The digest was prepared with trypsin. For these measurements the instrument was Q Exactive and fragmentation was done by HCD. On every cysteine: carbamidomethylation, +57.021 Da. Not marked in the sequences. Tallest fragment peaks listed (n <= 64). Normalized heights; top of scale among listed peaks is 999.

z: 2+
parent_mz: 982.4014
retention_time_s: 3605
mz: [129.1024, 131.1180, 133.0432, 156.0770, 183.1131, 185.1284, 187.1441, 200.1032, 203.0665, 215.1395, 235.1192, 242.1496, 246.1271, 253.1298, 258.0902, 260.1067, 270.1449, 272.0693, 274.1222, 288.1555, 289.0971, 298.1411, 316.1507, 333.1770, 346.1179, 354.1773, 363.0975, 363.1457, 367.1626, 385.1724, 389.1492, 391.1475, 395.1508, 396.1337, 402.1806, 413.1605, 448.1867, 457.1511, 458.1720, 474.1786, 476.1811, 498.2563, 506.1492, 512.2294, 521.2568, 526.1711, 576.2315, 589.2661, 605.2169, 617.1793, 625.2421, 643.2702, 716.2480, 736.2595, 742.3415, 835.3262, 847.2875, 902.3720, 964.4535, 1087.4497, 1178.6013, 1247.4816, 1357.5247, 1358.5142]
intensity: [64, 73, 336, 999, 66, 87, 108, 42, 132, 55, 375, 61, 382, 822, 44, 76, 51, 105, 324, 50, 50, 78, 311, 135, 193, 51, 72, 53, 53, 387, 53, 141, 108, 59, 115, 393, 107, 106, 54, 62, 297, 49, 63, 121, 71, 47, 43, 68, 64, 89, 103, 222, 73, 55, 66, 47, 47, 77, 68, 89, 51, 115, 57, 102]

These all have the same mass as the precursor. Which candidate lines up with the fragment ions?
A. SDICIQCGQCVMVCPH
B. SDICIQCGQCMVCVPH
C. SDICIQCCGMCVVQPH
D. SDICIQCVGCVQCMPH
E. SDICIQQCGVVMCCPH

(A)
b and y ions that find a matching peak: 13 for A, 11 for B, 8 for C, 8 for D and 9 for E.

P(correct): 0.99
Interpreted peaks: 156.0770 y1 | 253.1298 y2 | 413.1605 y3 | 512.2294 y4 | 643.2702 y5 | 742.3415 y6 | 902.3720 y7 | 1087.4497 y9 | 1247.4816 y10 | 203.0665 b2 | 316.1507 b3 | 476.1811 b4 | 589.2661 b5 | 235.1192 y2-18 | 395.1508 y3-18 | 1358.5142 y11-17 | 298.1411 b3-18 | 458.1720 b4-18 | 288.1555 a3 | 448.1867 a4 | 242.1496 internal-IQ | 246.1271 internal-IC-28 | 258.0902 internal-CP | 260.1067 internal-CV | 274.1222 internal-IC | 289.0971 internal-QC | 346.1179 internal-QCG | 389.1492 internal-DIC | 391.1475 internal-CVM | 402.1806 internal-CIQ | 474.1786 internal-QCGQ | 506.1492 internal-CGQC | 133.0432 C(cam) immonium